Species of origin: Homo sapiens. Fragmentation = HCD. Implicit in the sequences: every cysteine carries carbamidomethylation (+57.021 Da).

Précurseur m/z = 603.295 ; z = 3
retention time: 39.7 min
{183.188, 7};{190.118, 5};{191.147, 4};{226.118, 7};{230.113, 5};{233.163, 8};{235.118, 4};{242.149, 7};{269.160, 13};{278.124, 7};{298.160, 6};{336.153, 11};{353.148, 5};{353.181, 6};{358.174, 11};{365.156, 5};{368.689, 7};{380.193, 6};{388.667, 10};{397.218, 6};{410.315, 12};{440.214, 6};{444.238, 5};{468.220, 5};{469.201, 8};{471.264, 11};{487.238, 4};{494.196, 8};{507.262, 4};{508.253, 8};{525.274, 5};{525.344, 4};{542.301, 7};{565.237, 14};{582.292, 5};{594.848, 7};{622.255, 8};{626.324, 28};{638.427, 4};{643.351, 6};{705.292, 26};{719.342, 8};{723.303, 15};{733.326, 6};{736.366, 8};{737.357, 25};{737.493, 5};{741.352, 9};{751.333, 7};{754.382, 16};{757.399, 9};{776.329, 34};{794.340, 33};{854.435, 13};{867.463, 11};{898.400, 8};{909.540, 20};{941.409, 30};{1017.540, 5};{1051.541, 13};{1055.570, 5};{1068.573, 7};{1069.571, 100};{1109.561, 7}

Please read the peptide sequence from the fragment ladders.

Precursor: m/z 603.295; charge: 3+; neutral mass: 1806.863 Da.

With water plus a proton (19.018) as the starting point, the y ladder from the C-terminus reads:
y2 269.160: +250.142 = a gap that may be H + L/I (this step gives no order)
y3 397.218: +128.058 = Q
y4 525.274: +128.056 = Q
y5 626.324: +101.050 = T
y6 754.382: +128.058 = Q
y7 867.463: +113.081 = L/I
MH+ - last y ion: 940.41 = an open gap

From a start of one proton (1.007), the b ions read from the N-terminal end:
b2 278.124: +277.117 = a gap that may be N + Y (this step gives no order)
b3 365.156: +87.032 = S
b4 494.196: +129.040 = E
b5 565.237: +71.041 = A
b6 622.255: +57.018 = G
b7 723.303: +101.048 = T
b8 794.340: +71.037 = A
b9 941.409: +147.069 = F

From these steps alone: <gap 277.117>SEAGTAFLQTQQ<gap 250.142>. L is written for L/I.

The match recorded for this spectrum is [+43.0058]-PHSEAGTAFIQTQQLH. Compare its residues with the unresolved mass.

277.117 Da is [+43.0058]-PH, whose residues add up to 277.117.
250.142 Da is LH, whose residues add up to 250.143.
The peptide's calculated mass is 1806.865 Da.

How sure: 99%
Annotated peaks: 230.113 -> int(QT); 242.149 -> int(IQ); 269.160 -> y2; 278.124 -> b2; 353.148 -> b7-H2O++; 358.174 -> int(QTQ); 365.156 -> b3; 368.689 -> y6-H2O++; 380.193 -> y3-NH3; 388.667 -> b8-H2O++; 397.218 -> y3; 494.196 -> b4; 507.262 -> y4-H2O; 508.253 -> y4-NH3; 525.274 -> y4; 565.237 -> b5; 622.255 -> b6; 626.324 -> y5; 705.292 -> b7-H2O; 723.303 -> b7; 736.366 -> y6-H2O; 737.357 -> y6-NH3; 754.382 -> y6; 776.329 -> b8-H2O; 794.340 -> b8; 867.463 -> y7; 941.409 -> b9